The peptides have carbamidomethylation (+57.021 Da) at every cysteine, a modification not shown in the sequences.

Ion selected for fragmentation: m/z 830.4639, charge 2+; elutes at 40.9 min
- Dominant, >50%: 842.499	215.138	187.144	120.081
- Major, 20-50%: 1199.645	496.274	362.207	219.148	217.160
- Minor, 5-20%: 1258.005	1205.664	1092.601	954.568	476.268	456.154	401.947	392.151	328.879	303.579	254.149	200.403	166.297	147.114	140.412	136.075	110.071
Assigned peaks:
immonium F 120.081
y1 147.114
a2 187.144
b2 215.138
internal PGV 254.149
b3 362.207
y4 476.268
internal PGVIE 496.274
y8 842.499
y11 1199.645
Best candidate: TLFVDLEPGVIESIK, 90%
Molecular formula: C77H126N16O24 | Calculated mass: 1658.9131 Da | Error: +0.1 ppm | Explained intensity: 65% | Backbone bonds with an ion: 6 of 14 | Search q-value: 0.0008 | Protein: Tubulin alpha chain (H312_02570, A0A059EZ94) | Residues: 73-87 | Taxon: Anncaliia algerae | Measured neutral mass: 1658.913 Da | Order not fixed by the main ion series: T1-L2, D5-E7, P8-I11, E12-I14

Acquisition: The sample under study is from Anncaliia algerae. Conditions of this sample: material: purified polar tubes from germinated spores; extract: total extract: 2.5% SDS with 100 mM DTT. Protease: trypsin. MS/MS on Q Exactive HF, fragmentation by HCD.